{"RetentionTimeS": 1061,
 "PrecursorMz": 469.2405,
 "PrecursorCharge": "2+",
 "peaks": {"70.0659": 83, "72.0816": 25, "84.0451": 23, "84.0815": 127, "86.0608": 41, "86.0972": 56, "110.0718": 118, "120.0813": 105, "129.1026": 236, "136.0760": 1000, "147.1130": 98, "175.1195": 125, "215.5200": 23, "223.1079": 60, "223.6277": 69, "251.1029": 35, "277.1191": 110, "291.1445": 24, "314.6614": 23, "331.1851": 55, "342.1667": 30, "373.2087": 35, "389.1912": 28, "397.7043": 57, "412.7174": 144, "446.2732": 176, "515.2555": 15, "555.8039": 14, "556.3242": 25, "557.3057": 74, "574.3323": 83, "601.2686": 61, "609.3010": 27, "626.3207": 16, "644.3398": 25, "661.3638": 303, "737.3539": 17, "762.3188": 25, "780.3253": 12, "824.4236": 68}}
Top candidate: [Acetyl]-AYSQGGGKK, 0.99
PTMs: acetylation on the N-terminus
Formula: C40H64N12O14
Theoretical neutral mass: 936.4665 Da
Precursor error: -0.1 ppm
Bonds covered: 5 of 8
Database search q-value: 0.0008
Protein match: Histone deacetylase 2 (Hdac2, P70288)
Residues: 2-10
Interpreted peaks: 147.1130 y1, 446.2732 y5, 574.3323 y6, 661.3638 y7, 331.1851 y7^2+, 824.4236 y8, 412.7174 y8^2+, 277.1191 b2, 129.1026 y1-H2O, 557.3057 y6-NH3, 644.3398 y7-NH3, 86.0608 a1, 223.1079 int. YS-CO, 251.1029 int. YS, 84.0451 imm Q-NH3, 84.0815 imm K-NH3, 136.0760 imm Y

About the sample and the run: The specimen is from Mus musculus. Sample details: material: nuclear extract; extract: GFP-trap immunoprecipitate. Protease used: trypsin. Instrument: Q Exactive HF-X (fragmentation by HCD).